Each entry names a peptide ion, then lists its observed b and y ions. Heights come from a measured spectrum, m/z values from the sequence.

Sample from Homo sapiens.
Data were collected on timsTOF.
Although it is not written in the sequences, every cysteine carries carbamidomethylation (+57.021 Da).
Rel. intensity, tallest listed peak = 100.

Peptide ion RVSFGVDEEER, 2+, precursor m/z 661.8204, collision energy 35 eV
256.18 | 100.0 "b2"
304.16 | 60.5 "y2"
433.20 | 72.5 "y3"
490.28 | 54.2 "b4"
562.25 | 63.3 "y4"
646.37 | 81.6 "b6"
677.27 | 17.4 "y5"
761.39 | 31.2 "b7"
890.44 | 70.7 "b8"
980.43 | 37.6 "y8"
1019.48 | 58.7 "b9"
1067.46 | 10.1 "y9"
1166.53 | 27.5 "y10"

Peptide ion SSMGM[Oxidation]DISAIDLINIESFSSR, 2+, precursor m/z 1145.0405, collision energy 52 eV
496.25 | 51.3 "y4"
625.20 | 100.0 "b6"
712.33 | 67.2 "y6"
738.28 | 70.6 "b7"
825.31 | 34.4 "b8"
896.35 | 47.1 "b9"
939.45 | 60.5 "y8"
1009.43 | 49.6 "b10"
1237.54 | 43.7 "b12"
1280.65 | 37.0 "y11"
1350.63 | 15.1 "b13"
1393.73 | 27.7 "y12"

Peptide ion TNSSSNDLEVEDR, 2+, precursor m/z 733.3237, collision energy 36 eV
303.13 | 100.0 "b3"
419.19 | 59.4 "y3"
647.30 | 68.1 "y5"
760.38 | 30.4 "y6"
875.41 | 34.8 "y7"
948.39 | 59.4 "b9"

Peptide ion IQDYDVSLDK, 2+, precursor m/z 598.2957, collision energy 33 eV
242.15 | 24.6 "b2"
262.14 | 45.3 "y2"
357.18 | 12.1 "b3"
375.22 | 26.7 "y3"
462.26 | 54.7 "y4"
520.24 | 43.5 "b4"
561.32 | 45.3 "y5"
635.27 | 41.4 "b5"
676.35 | 9.5 "y6"
821.37 | 15.9 "b7"
839.41 | 72.0 "y7"
954.44 | 100.0 "y8"
1082.50 | 3.9 "y9"

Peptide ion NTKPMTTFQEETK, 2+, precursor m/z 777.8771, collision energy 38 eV
441.25 | 52.7 "b4"
506.25 | 59.5 "y4"
572.29 | 23.6 "b5"
634.30 | 16.9 "y5"
781.37 | 41.2 "y6"
882.42 | 45.9 "y7"
983.47 | 14.2 "y8"
1049.51 | 24.3 "b9"
1114.51 | 37.2 "y9"
1178.55 | 100.0 "b10"
1211.56 | 54.1 "y10"
1339.66 | 16.2 "y11"

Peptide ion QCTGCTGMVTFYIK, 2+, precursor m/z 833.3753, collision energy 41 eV
260.20 | 26.0 "y2"
289.10 | 53.0 "b2"
390.14 | 50.0 "b3"
423.26 | 100.0 "y3"
570.33 | 45.0 "y4"
607.20 | 96.0 "b5"
671.38 | 37.0 "y5"
770.44 | 20.0 "y6"
896.31 | 52.0 "b8"
958.51 | 95.0 "y8"
1059.55 | 51.0 "y9"
1276.61 | 55.0 "y11"

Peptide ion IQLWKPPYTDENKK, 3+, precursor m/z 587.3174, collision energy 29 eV
242.15 | 32.2 "b2"
355.23 | 72.0 "b3"
518.29 | 52.4 "y4"
541.31 | 45.5 "b4"
546.27 | 76.2 "y9(2+)"
610.32 | 57.3 "y10(2+)"
703.36 | 44.1 "y11(2+)"
734.37 | 62.3 "y6"
759.90 | 100.0 "y12(2+)"
823.93 | 51.8 "y13(2+)"
994.48 | 30.8 "y8"
1091.54 | 33.6 "y9"
1219.63 | 37.8 "y10"

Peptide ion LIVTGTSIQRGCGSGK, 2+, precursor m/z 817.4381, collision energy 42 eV
291.17 | 49.0 "y3"
484.31 | 81.2 "b5"
585.36 | 37.7 "b6"
962.48 | 50.0 "y9"
1049.52 | 64.2 "y10"
1150.56 | 100.0 "y11"
1343.71 | 58.5 "b13"

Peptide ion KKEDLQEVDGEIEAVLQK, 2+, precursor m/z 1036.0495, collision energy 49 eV
386.24 | 74.8 "b3"
388.26 | 100.0 "y3"
487.32 | 71.6 "y4"
614.35 | 55.8 "b5"
687.40 | 79.0 "y6"
742.41 | 49.5 "b6"
970.52 | 63.1 "b8"
986.55 | 68.4 "y9"
1200.65 | 94.7 "y11"
1271.61 | 69.5 "b11"
1329.69 | 25.3 "y12"
1384.70 | 22.1 "b12"

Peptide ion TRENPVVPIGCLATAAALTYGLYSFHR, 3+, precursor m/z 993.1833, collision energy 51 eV
387.20 | 18.1 "b3"
398.72 | 37.7 "b7(2+)"
447.25 | 52.9 "b8(2+)"
501.24 | 50.0 "b4"
546.28 | 29.0 "y4"
572.28 | 61.6 "y9(2+)"
697.36 | 34.1 "b6"
754.90 | 8.7 "b14(2+)"
796.43 | 100.0 "b7"
821.42 | 39.8 "y15(2+)"
825.94 | 7.2 "b16(2+)"
879.45 | 34.1 "y7"
1006.57 | 19.6 "b9"
1042.51 | 34.8 "y8"
1063.59 | 50.0 "b10"
1091.56 | 60.9 "y20(2+)"
1143.56 | 45.7 "y9"
1256.64 | 7.2 "y10"